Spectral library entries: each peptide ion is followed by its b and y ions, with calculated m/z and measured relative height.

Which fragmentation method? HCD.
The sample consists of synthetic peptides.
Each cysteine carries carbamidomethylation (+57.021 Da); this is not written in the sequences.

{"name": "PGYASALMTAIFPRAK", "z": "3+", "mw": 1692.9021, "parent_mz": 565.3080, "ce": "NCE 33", "peaks": {"147.113": [22, "y1"], "155.081": [22, "b2"], "309.690": [11, "y5^2"], "318.145": [16, "b3"], "366.232": [5, "y6^2"], "389.182": [16, "b4"], "401.750": [5, "y7^2"], "452.274": [8, "y8^2"], "471.304": [73, "y4"], "517.794": [8, "y9^2"], "547.251": [32, "b6"], "574.336": [5, "y10^2"], "618.372": [100, "y5"], "660.335": [59, "b7"], "688.890": [5, "y13^2"], "731.456": [81, "y6"], "791.376": [16, "b8"], "798.932": [11, "y15^2"], "802.493": [68, "y7"], "892.423": [8, "b9"], "903.541": [70, "y8"], "963.460": [8, "b10"], "1034.582": [24, "y9"]}}

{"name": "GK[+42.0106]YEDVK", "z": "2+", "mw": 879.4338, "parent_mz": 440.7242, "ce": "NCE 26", "peaks": {"147.113": [12, "y1"], "228.134": [48, "b2"], "246.181": [36, "y2"], "361.208": [9, "y3"], "391.198": [6, "b3"], "412.213": [10, "y6^2"], "490.251": [13, "y4"], "653.314": [100, "y5"]}}

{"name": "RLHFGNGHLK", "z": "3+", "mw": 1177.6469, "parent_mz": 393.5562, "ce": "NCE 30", "peaks": {"147.113": [40, "y1"], "204.129": [25, "b3^2"], "260.197": [11, "y2"], "270.192": [26, "b2"], "306.174": [3, "b5^2"], "363.196": [3, "b6^2"], "386.709": [2, "y7^2"], "391.706": [22, "b7^2"], "397.256": [3, "y3"], "407.251": [100, "b3"], "454.277": [8, "y4"], "460.236": [17, "b8^2"], "554.320": [4, "b4"], "568.320": [13, "y5"], "611.341": [3, "b5"], "625.342": [35, "y6"], "725.384": [9, "b6"], "772.410": [9, "y7"], "782.406": [41, "b7"], "919.465": [2, "b8"]}}

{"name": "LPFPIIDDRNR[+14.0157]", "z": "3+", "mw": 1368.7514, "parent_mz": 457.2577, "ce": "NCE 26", "peaks": {"211.144": [7, "b2"], "230.143": [1, "y3^2"], "287.656": [17, "y4^2"], "358.213": [2, "b3"], "401.712": [2, "y6^2"], "458.254": [3, "y7^2"], "459.279": [1, "y3"], "506.780": [100, "y8^2"], "580.315": [41, "y9^2"], "628.841": [41, "y10^2"], "796.460": [2, "b7"]}}

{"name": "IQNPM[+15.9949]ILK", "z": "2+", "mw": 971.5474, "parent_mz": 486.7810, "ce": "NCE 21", "peaks": {"147.113": [4, "y1"], "242.150": [53, "b2"], "260.197": [3, "y2"], "356.193": [13, "b3"], "430.239": [14, "y7^2"], "617.369": [30, "y5"], "713.365": [3, "b6"], "731.412": [100, "y6"], "826.449": [3, "b7"], "859.471": [13, "y7"]}}

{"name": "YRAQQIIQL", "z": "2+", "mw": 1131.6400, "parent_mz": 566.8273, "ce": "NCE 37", "peaks": {"132.102": [22, "y1"], "260.137": [7, "b4^2"], "260.160": [12, "y2"], "320.172": [9, "b2"], "324.167": [11, "b5^2"], "380.709": [4, "b6^2"], "391.209": [4, "b3"], "519.267": [25, "b4"], "647.326": [100, "b5"], "760.410": [92, "b6"], "873.494": [38, "b7"], "1001.553": [10, "b8"]}}

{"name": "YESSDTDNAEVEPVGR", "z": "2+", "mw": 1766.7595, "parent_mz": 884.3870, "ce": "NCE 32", "peaks": {"175.119": [17, "y1"], "232.140": [16, "y2"], "293.113": [41, "b2"], "380.145": [14, "b3"], "428.262": [100, "y4"], "557.304": [50, "y5"], "656.373": [32, "y6"], "785.415": [43, "y7"], "856.452": [27, "y8"], "970.495": [26, "y9"], "1085.522": [38, "y10"], "1186.570": [31, "y11"], "1301.597": [20, "y12"], "1388.629": [14, "y13"], "1475.661": [33, "y14"]}}

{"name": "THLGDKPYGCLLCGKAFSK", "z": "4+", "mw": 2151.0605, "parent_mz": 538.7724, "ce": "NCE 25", "peaks": {"147.113": [4, "y1"], "234.145": [2, "y2"], "239.114": [37, "b2"], "319.187": [1, "y6^2"], "352.198": [15, "b3"], "375.201": [2, "b7^2"], "399.202": [5, "y7^2"], "409.219": [2, "b4"], "452.250": [3, "y4"], "452.564": [1, "b12^3"], "455.744": [2, "y8^2"], "456.732": [3, "b8^2"], "500.916": [19, "y13^3"], "524.246": [3, "b5"], "543.614": [2, "y14^3"], "565.258": [9, "b10^2"], "591.292": [2, "b16^3"], "592.302": [1, "y10^2"], "600.964": [42, "y16^3"], "620.812": [6, "y11^2"], "621.800": [14, "b11^2"], "637.367": [7, "y6"], "638.659": [100, "y17^3"], "640.315": [2, "b17^3"], "652.341": [4, "b6"], "669.326": [2, "b18^3"], "678.342": [4, "b12^2"], "684.345": [2, "y18^3"], "702.344": [6, "y12^2"], "750.871": [15, "y13^2"], "797.397": [12, "y7"], "910.482": [1, "y8"]}}